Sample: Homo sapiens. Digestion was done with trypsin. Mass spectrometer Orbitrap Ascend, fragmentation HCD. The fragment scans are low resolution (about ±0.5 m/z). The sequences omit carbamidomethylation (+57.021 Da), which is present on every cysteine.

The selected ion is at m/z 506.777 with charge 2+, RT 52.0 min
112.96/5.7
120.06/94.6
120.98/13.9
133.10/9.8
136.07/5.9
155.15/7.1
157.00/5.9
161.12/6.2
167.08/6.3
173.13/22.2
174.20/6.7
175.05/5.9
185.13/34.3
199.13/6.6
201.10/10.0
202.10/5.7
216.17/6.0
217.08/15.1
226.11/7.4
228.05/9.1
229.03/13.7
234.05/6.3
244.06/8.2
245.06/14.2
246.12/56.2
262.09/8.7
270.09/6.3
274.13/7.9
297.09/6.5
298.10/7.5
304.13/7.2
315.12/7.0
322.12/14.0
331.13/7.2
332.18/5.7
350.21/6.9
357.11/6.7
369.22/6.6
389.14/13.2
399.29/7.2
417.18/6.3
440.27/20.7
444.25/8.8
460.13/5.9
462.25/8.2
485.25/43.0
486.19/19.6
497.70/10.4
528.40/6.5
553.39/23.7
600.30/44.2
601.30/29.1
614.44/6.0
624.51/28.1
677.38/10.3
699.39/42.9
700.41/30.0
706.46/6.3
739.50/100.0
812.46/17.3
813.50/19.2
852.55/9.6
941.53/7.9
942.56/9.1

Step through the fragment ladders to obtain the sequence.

The precursor has m/z 506.777 and charge 2+, which gives a neutral mass of 1011.539 Da.

Here is the y series, read from the C-terminus and starting from water plus a proton (19.018):
y 185.13: +166.11 = an unassigned stretch
y 298.10: +112.97 = L/I
y 369.22: +71.12 = A
y 440.27: +71.05 = A
y 553.39: +113.12 = L/I
y 624.51: +71.12 = A
y 739.50: +114.99 = D
y 852.55: +113.05 = L/I
Last y ion to MH+: 160.00 = C(+57.02)

In the b series, reading runs from the N-terminus and begins at a proton (1.007):
b2 274.13: +273.12 = maybe C(+57.02) + L/I, or S + W; order not shown
b3 389.14: +115.01 = D
b4 460.13: +70.99 = A

Reading, N- to C-terminus: CLDALAAL<gap 166.11> (unresolved stretches are given as masses). L stands for leucine or isoleucine, which have the same mass.

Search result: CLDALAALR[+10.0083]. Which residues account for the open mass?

R[+10.0083] weighs 166.109, for the gap of 166.11.
Calculated mass 1011.541 Da; observed 1011.539 Da.

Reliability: 99%
Identified fragments:
185.13,y1
298.10,y2
369.22,y3
440.27,y4
553.39,y5
624.51,y6
739.50,y7
852.55,y8
274.13,b2
389.14,b3
460.13,b4
167.08,y1-H2O
133.10,a1
246.12,a2
497.70,prec-H2O++